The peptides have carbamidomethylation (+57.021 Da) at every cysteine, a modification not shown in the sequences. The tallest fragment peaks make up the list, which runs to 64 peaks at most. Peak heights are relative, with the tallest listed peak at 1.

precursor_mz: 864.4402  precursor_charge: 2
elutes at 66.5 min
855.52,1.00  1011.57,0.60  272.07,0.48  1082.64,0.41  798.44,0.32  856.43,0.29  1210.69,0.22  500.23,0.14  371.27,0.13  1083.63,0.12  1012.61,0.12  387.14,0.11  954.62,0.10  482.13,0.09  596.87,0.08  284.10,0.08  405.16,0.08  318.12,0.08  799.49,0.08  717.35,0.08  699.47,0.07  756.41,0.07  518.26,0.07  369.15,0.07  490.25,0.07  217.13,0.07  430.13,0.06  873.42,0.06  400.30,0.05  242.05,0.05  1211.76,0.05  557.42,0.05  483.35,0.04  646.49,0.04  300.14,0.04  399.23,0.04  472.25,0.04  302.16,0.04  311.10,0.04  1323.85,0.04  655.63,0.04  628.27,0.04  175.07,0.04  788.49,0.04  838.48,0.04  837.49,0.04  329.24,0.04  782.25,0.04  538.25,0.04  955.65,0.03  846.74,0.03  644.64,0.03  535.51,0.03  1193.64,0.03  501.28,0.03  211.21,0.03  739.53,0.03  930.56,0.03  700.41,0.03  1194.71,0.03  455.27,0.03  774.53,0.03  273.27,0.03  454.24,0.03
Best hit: TDTSLQAGVGPGSWVPR
Confidence: almost certain, 99%
Alternatives: n/a
Precursor error: +1.2 ppm
Share of listed intensity explained: 61%
Bond coverage: 13 of 16
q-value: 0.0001
Protein match: Photosynthetic reaction center subunit H (puhA, A0A2N9AI04)
Observed mass: 1726.866 Da
Interpreted peaks:
m/z 175.07: y1
m/z 217.13: b2
m/z 272.07: y2
m/z 300.14: b3-H2O
m/z 318.12: b3
m/z 371.27: y3
m/z 387.14: b4-H2O
m/z 405.16: b4
m/z 490.25: a5
m/z 500.23: b5-H2O
m/z 518.26: b5
m/z 557.42: y4
m/z 596.87: y12-H2O^2+
m/z 628.27: b6-H2O
m/z 699.47: b7-H2O
m/z 717.35: b7
m/z 774.53: b8
m/z 798.44: y7
m/z 799.49: y7 isotope
m/z 837.49: y8-H2O
m/z 838.48: y8-NH3
m/z 873.42: b9
m/z 930.56: b10
m/z 954.62: y9
m/z 955.65: y9 isotope
m/z 1011.57: y10
m/z 1012.61: y10 isotope
m/z 1082.64: y11
m/z 1083.63: y11 isotope
m/z 1193.64: y12-NH3
m/z 1194.71: y12-NH3 isotope
m/z 1210.69: y12
m/z 1211.76: y12 isotope
m/z 1323.85: y13

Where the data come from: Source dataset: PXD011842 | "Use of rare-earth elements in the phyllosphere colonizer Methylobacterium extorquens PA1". The sample was obtained from Methylorubrum extorquens PA1. The sample: strain: PA1; material: bacterial cells; setting: in planta (Arabidopsis thaliana phyllosphere). Proteolytic enzyme: trypsin. Acquisition details: instrument Orbitrap Fusion, fragmentation HCD. Fragment masses are of low resolution, good to about 0.5 m/z.